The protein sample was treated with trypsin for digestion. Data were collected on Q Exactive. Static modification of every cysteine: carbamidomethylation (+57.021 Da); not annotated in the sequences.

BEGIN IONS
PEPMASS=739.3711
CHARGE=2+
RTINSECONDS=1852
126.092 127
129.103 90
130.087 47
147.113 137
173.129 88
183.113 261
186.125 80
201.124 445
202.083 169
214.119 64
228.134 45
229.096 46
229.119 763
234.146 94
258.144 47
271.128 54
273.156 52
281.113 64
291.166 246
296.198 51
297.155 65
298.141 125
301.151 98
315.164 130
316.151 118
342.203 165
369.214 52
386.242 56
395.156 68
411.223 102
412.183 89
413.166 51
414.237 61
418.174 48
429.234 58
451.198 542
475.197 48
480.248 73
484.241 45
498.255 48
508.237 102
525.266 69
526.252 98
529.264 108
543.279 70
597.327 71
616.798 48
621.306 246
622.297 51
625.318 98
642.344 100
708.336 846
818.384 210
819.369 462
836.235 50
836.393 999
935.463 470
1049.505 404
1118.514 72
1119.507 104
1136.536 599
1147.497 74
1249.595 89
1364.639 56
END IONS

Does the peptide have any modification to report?
The answer is yes: acetylation on K9.

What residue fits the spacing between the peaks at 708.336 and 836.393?
The match is glutamine (Q): gap 128.057, residue mass 128.059.

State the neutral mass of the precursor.
1476.728 Da = 2 × (m/z − 1.00728).

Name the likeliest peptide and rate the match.
#1 LDLSNVQSK[Acetyl]CGSK - 90%

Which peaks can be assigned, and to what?
- 126.09: immonium K(ac)-NH3
- 129.10: y1-H2O
- 130.09: y1-NH3
- 147.11: y1
- 186.13: int(NV-CO)
- 201.12: a2
- 202.08: int(SN)
- 214.12: int(NV)
- 228.13: int(VQ)
- 229.12: b2
- 234.15: y2
- 258.14: int(SK[Acetyl])
- 273.16: y3-H2O
- 291.17: y3
- 297.16: int(LSN-H2O)
- 298.14: int(DLS-H2O)
- 301.15: int(SNV)
- 315.16: int(LSN)
- 316.15: int(DLS)
- 342.20: b3
- 411.22: b4-H2O
- 414.24: int(LSNV)
- 418.17: int(SK[Acetyl]C)
- 429.23: b4
- 451.20: y4
- 475.20: int(SK[Acetyl]CG)
- 526.25: b5-NH3
- 543.28: b5
- 616.80: y11-NH3(2+)
- 621.31: y5
- 625.32: y11(2+)
- 642.34: b6
- 708.34: y6
- 818.38: y7-H2O
- 819.37: y7-NH3
- 836.39: y7
- 935.46: y8
- 1049.51: y9
- 1119.51: y10-NH3
- 1136.54: y10
- 1364.64: y12